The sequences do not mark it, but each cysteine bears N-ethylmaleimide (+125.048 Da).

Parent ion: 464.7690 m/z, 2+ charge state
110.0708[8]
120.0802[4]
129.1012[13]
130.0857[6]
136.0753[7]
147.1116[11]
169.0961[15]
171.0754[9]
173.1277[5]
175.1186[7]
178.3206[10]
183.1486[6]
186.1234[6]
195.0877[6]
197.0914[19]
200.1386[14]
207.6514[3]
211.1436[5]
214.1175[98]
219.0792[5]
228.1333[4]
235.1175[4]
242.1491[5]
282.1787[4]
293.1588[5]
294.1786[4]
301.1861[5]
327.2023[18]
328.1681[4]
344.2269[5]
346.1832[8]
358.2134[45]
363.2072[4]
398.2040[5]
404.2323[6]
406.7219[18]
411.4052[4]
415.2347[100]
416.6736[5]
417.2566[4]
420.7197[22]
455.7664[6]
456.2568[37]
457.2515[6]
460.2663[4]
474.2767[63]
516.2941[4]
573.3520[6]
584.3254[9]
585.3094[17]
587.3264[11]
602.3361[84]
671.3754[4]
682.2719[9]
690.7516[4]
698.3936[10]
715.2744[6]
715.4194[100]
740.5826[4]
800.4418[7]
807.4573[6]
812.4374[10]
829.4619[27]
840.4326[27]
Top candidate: VNLQGNRK
Probability correct: 99%
PTMs: none
Chemical formula: C38H69N15O12
Calculated monoisotopic mass: 927.5250 Da
Explained intensity: 73%
Cleavages seen: 6 of 7
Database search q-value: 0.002
Observed mass: 927.523 Da
Specificity: one end was not made by the enzyme
Fragment assignments: 715.42 y6; 415.23 y7^2; 214.12 b2; 602.34 y5; 474.28 y4; 358.21 y6^2; 456.26 parent-17^2; 829.46 y7; 197.09 b2-17; 406.72 y7-17^2; 327.20 b3; 585.31 y5-17; 200.14 internal-NL-28; 129.10 y1-18; 147.11 y1; 698.39 y6-17; 812.44 y7-17; 186.12 a2; 455.77 parent-18^2; 457.25 y4-17; 130.09 y1-17; 242.15 internal-LQ; 293.16 y5-17^2; 228.13 internal-NL; 417.26 y3

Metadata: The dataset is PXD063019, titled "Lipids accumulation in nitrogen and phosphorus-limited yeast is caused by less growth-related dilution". Species listed for the study: Yarrowia lipolytica and Rhodotorula toruloides. Sample details: strain: IFO0880; material: cells; method: label-free data-dependent acquisition, Orbitrap Fusion Lumos. Protease for the digest: trypsin. Fragmentation method: HCD.